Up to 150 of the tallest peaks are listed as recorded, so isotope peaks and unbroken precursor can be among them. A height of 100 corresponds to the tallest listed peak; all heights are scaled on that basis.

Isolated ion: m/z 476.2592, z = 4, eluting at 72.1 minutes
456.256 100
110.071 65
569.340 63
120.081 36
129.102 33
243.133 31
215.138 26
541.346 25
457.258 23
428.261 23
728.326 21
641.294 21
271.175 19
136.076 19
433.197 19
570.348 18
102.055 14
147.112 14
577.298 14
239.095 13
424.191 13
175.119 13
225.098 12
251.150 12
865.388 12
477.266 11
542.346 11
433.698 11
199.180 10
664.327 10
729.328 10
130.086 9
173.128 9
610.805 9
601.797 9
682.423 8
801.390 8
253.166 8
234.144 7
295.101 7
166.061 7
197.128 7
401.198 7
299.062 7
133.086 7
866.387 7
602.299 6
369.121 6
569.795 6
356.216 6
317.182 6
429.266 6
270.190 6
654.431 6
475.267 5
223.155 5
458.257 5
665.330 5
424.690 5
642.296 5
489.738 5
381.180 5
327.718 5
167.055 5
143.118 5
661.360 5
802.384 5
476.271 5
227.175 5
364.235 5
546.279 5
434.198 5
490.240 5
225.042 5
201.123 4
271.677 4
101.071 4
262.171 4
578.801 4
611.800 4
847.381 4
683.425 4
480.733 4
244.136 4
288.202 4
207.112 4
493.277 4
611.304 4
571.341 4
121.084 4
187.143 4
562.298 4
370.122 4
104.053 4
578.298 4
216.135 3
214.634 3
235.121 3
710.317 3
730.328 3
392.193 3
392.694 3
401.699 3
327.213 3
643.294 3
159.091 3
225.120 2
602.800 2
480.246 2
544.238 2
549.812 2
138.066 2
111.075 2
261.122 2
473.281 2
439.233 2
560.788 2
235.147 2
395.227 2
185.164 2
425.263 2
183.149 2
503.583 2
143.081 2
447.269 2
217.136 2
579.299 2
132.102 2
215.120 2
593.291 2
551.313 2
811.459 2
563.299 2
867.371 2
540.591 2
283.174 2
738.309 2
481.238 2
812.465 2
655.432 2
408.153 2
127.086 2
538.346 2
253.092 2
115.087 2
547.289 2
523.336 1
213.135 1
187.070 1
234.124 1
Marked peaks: 147.11 (y1); 234.14 (y2); 381.18 (y3); 544.24 (y4); 641.29 (y5); 728.33 (y6); 865.39 (y7); 433.20 (y7++); 489.74 (y8++); 546.28 (y9++); 610.81 (y10++); 270.19 (b2); 327.21 (b3); 456.26 (b4); 569.34 (b5); 682.42 (b6); 811.46 (b7); 129.10 (y1-H2O); 130.09 (y1-NH3); 216.14 (y2-H2O); 317.18 (y3-CH4SO); 480.25 (y4-CH4SO); 577.30 (y5-CH4SO); 664.33 (y6-CH4SO); 710.32 (y6-H2O); 801.39 (y7-CH4SO); 847.38 (y7-H2O); 401.20 (y7-CH4SO++); 424.19 (y7-H2O++); 480.73 (y8-H2O++); 578.80 (y10-CH4SO++); 601.80 (y10-H2O++); 253.17 (b2-NH3); 127.09 (b2-NH3++); 439.23 (b4-NH3); 428.26 (a4); 541.35 (a5); 654.43 (a6); 187.07 (internal-GE); 199.18 (internal-IL-CO); 215.14 (internal-EI-CO); 223.16 (internal-IH-CO); 225.10 (internal-HS); 227.18 (internal-IL); 243.13 (internal-EI); 251.15 (internal-IH); 261.12 (internal-PY); 356.22 (internal-EIL); 364.24 (internal-LIH); 493.28 (internal-ELIH); 102.06 (E immonium); 104.05 (M immonium); 110.07 (H immonium); 136.08 (Y immonium); 111.08 (H immonium M+1); 235.15 (y2 M+1); 244.14 (internal-EI M+1); 401.70 (y7-CH4SO++ M+1); 424.69 (y7-H2O++ M+1); 429.27 (a4 M+1); 433.70 (y7++ M+1); 434.20 (y7++ M+2); 457.26 (b4 M+1); 481.24 (y8-H2O++ M+1); 490.24 (y8++ M+1); 542.35 (a5 M+1); 570.35 (b5 M+1); 578.30 (y5-CH4SO M+1); 579.30 (y10-CH4SO++ M+1); 602.30 (y10-H2O++ M+1); 602.80 (y10-H2O++ M+2); 611.30 (y10++ M+1); 611.80 (y10++ M+2); 642.30 (y5 M+1); 643.29 (y5 M+2); 655.43 (a6 M+1); 665.33 (y6-CH4SO M+1); 683.43 (b6 M+1); 729.33 (y6 M+1); 730.33 (y6 M+2); 812.47 (b7 M+1); 866.39 (y7 M+1)
First choice: LRGEILELIHSPYM[Oxidation]SK
Confidence: near certain
Molecular formula: C85H140N22O25S | Explained intensity: 74% | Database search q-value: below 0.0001 | Species: Drosophila melanogaster | Neutral mass: 1901.008 Da | Residues whose order the peaks leave open: L1-R2

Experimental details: Sample from Drosophila melanogaster. Enzymatic digestion was performed using trypsin. How were the spectra acquired? On Q Exactive, using HCD.